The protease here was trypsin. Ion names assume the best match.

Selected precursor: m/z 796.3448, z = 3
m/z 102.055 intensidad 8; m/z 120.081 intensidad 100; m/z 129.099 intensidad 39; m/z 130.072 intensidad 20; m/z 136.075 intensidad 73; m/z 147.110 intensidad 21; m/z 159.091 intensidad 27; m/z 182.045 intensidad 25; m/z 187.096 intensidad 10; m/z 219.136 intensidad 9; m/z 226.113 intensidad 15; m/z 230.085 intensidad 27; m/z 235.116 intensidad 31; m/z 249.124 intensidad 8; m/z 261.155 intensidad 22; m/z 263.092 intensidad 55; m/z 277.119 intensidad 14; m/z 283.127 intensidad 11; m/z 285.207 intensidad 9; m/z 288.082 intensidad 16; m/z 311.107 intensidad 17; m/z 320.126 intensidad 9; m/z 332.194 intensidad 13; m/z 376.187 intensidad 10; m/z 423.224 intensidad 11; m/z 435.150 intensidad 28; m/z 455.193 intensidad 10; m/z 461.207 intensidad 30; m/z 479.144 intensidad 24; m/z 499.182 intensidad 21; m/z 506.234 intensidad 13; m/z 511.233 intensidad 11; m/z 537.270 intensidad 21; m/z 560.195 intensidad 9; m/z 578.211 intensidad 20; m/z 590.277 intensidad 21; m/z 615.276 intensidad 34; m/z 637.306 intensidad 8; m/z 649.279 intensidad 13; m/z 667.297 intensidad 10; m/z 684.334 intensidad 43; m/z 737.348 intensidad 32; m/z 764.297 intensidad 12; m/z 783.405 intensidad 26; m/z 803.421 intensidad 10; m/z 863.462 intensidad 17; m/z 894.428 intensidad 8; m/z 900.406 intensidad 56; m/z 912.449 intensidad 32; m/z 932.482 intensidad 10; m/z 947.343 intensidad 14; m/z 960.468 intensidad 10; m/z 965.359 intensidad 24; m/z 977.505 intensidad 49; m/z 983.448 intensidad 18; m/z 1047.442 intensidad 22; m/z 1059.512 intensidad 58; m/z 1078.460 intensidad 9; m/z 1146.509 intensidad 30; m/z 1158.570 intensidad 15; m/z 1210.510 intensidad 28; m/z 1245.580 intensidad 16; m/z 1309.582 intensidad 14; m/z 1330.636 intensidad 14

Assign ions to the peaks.
y2+ +NK: 261.155
y3+ +A: 332.194
y5+ +EE: 590.277
y6+ +F: 737.348
y7+ +Y: 900.406
y8+ +M(+15.99): 1047.442
y9+ +Y: 1210.510
y10+ +V: 1309.582
b4+: 479.144
b5+ +V: 578.211
b6+ +W: 764.297
b9+ +SGG: 965.359
b10+ +I: 1078.460
y8-CH4SO+: 983.448
y9-CH4SO+: 1146.509
y10-CH4SO+: 1245.580
b5-H2O+: 560.195
b9-H2O+: 947.343
immonium E: 102.055
immonium F: 120.081
immonium Y: 136.075
immonium W: 159.091

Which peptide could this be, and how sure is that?
DM(+15.99)TDVWSGGIVYM(+15.99)YFEEANK
Confidence: firm, 99%
Competing matches: none

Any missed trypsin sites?
No site was missed.